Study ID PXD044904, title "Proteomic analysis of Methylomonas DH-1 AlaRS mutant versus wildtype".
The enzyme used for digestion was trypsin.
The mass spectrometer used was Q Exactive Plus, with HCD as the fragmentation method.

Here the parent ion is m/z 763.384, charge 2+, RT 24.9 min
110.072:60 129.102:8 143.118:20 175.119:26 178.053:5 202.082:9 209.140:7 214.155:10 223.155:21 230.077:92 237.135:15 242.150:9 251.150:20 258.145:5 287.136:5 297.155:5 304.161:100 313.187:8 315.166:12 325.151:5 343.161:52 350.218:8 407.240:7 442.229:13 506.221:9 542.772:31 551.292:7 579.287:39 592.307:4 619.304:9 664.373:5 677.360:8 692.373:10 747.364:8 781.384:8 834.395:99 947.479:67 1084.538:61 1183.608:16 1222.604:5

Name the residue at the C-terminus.
The residue is arginine (R).

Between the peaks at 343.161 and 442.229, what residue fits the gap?
The gap comes to 99.068. The residue that fits is valine (V), residue mass 99.068.

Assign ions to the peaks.
175.12 [y1] | 304.16 [y2] | 506.22 [y4] | 619.30 [y5] | 747.36 [y6] | 834.40 [y7] | 947.48 [y8] | 1084.54 [y9] | 542.77 [y9²⁺] | 1183.61 [y10] | 592.31 [y10²⁺] | 677.36 [y12²⁺] | 230.08 [b2] | 343.16 [b3] | 442.23 [b4] | 579.29 [b5] | 692.37 [b6] | 1222.60 [b11] | 287.14 [y2-NH3] | 325.15 [b3-H2O] | 202.08 [a2] | 315.17 [a3] | 551.29 [a5] | 664.37 [a6] | 209.14 [internal VH-CO] | 214.16 [internal QI-CO] | 223.16 [internal HI-CO] | 237.14 [internal VH] | 242.15 [internal QI] | 251.15 [internal HI] | 350.22 [internal LVH] | 407.24 [internal GLVH] | 110.07 [Imm-H]

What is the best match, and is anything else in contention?
[Carbamidomethyl]-DGLVHISQISDER
Confidence in the match: fairly confident
Lower-ranked matches: -

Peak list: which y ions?
y1, y2, y4, y5, y6, y7, y8, y9, y10 and y12.

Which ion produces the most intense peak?
The signal at m/z 304.161 corresponds to y2, namely the last 2 residues (ER), charge 1+.

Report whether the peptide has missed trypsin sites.
None were missed.

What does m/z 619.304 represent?
The peak at m/z 619.304 comes from y5, that is, the last 5 residues (ISDER), charge 1+.